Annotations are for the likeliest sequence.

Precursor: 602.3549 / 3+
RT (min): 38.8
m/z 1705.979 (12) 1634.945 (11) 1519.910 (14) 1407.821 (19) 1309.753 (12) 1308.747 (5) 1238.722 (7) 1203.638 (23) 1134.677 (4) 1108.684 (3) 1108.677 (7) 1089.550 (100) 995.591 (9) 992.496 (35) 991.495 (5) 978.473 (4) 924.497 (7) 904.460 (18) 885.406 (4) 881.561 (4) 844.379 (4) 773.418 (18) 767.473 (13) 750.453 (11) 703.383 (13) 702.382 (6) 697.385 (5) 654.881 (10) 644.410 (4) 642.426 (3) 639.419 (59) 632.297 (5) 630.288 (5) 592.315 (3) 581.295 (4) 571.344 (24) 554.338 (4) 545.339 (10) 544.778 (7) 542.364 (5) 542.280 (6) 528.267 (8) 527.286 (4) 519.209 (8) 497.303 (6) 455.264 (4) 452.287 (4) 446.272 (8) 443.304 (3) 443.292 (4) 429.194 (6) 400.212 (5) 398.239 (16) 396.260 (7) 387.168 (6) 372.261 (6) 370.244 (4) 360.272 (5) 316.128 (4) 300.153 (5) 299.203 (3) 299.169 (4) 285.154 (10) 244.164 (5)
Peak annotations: 639.419 [y6+], 1407.821 [y13+], 398.239 [b4+], 767.473 [y7+], 1705.979 [y16+], 750.453 [y7-NH3+], 1634.945 [y15+], 654.881 [y12++], 285.154 [b3+], 995.591 [y9+], 396.260 [int(PVAK)], 1108.677 [y10+], 429.194 [int(AELD)], 372.261 [y3+], 497.303 [b5+], 542.364 [y5+], 697.385 [b7+], 1308.747 [y12+], 300.153 [int(VAE)], 244.164 [y2+], 299.169 [int(ANL)], 370.244 [a4+], 443.292 [y4+]
Peptide: VANLVAELDIQPVAKPK, 99%
Elemental formula: C82H141N21O24
Error: -1.6 ppm
Protein: DNA ligase (ligA, B8H5Y7)
Protein positions: 689-705
Precursor neutral mass: 1804.043 Da
Order not fixed by the main ion series: A6-E7, D9-I10, P16-K17
Probable second peptide in the scan: IPSMAMPDLVK (2+, m/z 601.32): 571.344 [y5+], 702.382 [y6+], 773.418 [y7+], 904.460 [y8+], 991.495 [y9+]

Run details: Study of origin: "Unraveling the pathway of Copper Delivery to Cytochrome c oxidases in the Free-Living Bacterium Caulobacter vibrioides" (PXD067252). Sampled organism(s): Caulobacter vibrioides NA1000. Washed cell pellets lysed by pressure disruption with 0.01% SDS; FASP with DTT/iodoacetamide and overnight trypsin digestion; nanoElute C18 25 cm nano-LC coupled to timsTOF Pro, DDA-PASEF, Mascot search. Recorded for this sample: strain: NA1000; material: whole cells. Protein cleavage by trypsin. The spectra were recorded on timsTOF Pro.